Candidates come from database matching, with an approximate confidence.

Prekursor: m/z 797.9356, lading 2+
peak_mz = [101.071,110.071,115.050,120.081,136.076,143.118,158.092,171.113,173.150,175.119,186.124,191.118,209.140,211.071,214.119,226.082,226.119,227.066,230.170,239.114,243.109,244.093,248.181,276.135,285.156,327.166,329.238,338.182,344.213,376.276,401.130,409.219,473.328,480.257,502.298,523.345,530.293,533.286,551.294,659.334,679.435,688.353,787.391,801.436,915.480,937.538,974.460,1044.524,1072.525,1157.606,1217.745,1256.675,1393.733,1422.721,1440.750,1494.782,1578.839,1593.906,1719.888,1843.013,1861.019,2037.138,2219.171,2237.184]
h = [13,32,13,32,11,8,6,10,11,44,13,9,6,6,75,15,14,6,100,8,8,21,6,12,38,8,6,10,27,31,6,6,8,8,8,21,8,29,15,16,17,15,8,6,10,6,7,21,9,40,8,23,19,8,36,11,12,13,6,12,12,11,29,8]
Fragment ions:
| m/z | ion |
|---|---|
| 376.276 | y1 |
| 523.345 | y2 |
| 679.435 | y4 |
| 344.213 | b1 |
| 530.293 | b2 |
| 659.334 | b3 |
| 787.391 | b4 |
| 1072.525 | b7 |
| 502.298 | a2 |
| 101.071 | Q immonium |
| 120.081 | F immonium |
| 230.170 | tag ion |
Sequence: [TMT6plex]-NWEQEGVFK[TMT6plex]
Estimated confidence: near certain, 99%
Also possible: none
Matched intensity: 27%
Cleavages seen: 7 of 8
From protein: Mucin-5B (MUC5B, Q9HC84)
Residues: 1578-1586
Organism: Homo sapiens
Neutral mass: 1593.857 Da
Residues the ladder does not order: G6-V7

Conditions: Organism of origin: Homo sapiens. Recorded for this sample: material: esophageal biopsy; multiplexed: Barrett's esophagus, paired adjacent normal and non-Barrett's control biopsies. Digestion protease: trypsin. MS used: Q Exactive HF-X. The software merged each recognised isotope cluster into one peak at charge 1.